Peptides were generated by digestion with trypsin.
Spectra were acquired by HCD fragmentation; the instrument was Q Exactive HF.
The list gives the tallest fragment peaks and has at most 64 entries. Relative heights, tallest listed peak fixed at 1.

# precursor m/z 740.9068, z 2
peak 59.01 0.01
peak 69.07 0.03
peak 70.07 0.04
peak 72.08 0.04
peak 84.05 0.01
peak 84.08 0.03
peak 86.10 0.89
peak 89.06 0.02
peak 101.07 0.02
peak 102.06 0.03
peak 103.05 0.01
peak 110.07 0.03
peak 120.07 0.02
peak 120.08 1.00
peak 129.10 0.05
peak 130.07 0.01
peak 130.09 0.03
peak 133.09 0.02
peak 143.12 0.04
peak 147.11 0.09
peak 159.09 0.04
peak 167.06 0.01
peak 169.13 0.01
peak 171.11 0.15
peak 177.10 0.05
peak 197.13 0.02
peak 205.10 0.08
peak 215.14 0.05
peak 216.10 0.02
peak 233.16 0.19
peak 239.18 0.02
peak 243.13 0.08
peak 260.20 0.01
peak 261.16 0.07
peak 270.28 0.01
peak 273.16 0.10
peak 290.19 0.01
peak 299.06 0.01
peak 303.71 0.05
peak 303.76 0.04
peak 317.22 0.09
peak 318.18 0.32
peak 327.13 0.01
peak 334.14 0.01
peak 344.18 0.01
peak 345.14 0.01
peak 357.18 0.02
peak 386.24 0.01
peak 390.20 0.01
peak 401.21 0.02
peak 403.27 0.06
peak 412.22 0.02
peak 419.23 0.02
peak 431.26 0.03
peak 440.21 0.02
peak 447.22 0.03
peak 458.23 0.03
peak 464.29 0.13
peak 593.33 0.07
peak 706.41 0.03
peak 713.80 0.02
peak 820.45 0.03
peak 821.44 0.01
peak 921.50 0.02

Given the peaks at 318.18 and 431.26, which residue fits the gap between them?
Difference 113.08, in line with leucine or isoleucine (L/I) (residue mass 113.08).

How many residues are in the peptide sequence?
Peptide length = 13 residues.

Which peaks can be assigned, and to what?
{"147.11": "y1", "260.20": "y2", "317.22": "y3", "464.29": "y4", "593.33": "y5", "706.41": "y6", "820.45": "y7", "921.50": "y8", "171.11": "b2", "318.18": "b3", "431.26": "b4", "129.10": "y1-H2O", "130.09": "y1-NH3", "143.12": "a2", "290.19": "a3", "403.27": "a4", "177.10": "int GF-CO", "205.10": "int GF", "215.14": "int LE-CO", "216.10": "int TN", "233.16": "int FL-CO", "243.13": "int LE", "261.16": "int FL", "334.14": "int EFG", "344.18": "int LET", "357.18": "int NIE", "390.20": "int FLE", "447.22": "int GFLE", "458.23": "int LETN", "84.05": "Imm-E-H2O", "84.08": "Imm-K-NH3", "86.10": "Imm-L/I", "102.06": "Imm-E", "120.08": "Imm-F"}

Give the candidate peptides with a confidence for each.
IGFLETNIEFGLK
Confidence: secure
Lower-ranked matches: -

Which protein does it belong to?
UTP--glucose-1-phosphate uridylyltransferase (galU, A0A3F3H6T5), residues 260 to 272.